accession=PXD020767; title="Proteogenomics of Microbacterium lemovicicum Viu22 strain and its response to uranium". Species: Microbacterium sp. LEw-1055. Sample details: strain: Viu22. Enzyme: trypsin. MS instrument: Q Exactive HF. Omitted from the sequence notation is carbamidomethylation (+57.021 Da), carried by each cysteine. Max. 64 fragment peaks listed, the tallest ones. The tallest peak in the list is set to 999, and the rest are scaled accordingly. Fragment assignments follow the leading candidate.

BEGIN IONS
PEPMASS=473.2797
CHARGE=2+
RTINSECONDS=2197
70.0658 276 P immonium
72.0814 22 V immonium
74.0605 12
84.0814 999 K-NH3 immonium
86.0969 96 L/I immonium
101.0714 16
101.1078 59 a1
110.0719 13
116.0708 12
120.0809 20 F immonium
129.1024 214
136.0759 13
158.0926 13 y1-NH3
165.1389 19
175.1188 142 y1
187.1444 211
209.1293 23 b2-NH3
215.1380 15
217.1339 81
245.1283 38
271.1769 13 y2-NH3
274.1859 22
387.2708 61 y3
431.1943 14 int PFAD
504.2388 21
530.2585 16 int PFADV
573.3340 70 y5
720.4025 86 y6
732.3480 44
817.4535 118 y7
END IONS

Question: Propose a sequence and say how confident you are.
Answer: KPFADVIR
Chance of being right: 99%

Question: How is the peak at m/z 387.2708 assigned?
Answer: m/z 387.2708 represents y3, namely the last 3 residues (VIR), charge 1+.